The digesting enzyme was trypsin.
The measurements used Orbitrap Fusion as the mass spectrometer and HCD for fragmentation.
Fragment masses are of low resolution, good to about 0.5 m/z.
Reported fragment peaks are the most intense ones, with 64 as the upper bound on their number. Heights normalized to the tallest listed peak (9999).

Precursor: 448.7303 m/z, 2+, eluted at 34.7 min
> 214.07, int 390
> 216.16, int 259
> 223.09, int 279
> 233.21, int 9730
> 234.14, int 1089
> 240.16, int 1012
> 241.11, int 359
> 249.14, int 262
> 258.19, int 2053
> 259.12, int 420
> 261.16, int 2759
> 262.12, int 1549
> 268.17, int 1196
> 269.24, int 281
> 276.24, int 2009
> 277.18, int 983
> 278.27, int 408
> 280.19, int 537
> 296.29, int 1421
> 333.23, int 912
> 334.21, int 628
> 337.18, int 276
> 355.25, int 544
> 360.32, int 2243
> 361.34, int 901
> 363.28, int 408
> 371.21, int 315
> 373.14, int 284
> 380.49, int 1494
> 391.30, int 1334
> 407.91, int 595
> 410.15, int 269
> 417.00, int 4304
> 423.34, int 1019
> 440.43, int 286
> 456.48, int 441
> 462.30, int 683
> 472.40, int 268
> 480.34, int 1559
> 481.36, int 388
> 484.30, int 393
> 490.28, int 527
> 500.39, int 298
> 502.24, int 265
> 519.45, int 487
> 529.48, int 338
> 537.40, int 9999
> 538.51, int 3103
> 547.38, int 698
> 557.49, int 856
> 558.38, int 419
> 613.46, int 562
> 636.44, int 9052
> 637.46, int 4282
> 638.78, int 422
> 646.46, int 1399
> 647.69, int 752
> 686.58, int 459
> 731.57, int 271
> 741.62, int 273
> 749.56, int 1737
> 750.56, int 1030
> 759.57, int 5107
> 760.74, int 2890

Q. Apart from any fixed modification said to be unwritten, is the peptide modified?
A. Yes, report oxidation on M1.

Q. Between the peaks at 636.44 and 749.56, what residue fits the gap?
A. With a residue mass of 113.08, leucine or isoleucine (L/I) matches the gap of 113.12.

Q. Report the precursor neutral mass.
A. 895.446 Da = 2 × (m/z − 1.00728).

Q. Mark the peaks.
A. 276.24: y2 +EK | 423.34: y3 +F | 480.34: y4 +G | 537.40: y5 +G | 636.44: y6 +V | 749.56: y7 +L | 261.16: b2 +M[Oxidation]L | 360.32: b3 +V | 258.19: y2-H2O | 462.30: y4-H2O | 519.45: y5-H2O | 731.57: y7-H2O | 233.21: a2 | 481.36: y4 M+1 | 538.51: y5 M+1 | 637.46: y6 M+1 | 750.56: y7 M+1

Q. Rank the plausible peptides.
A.
1. M[Oxidation]LVGGFEK | 0.99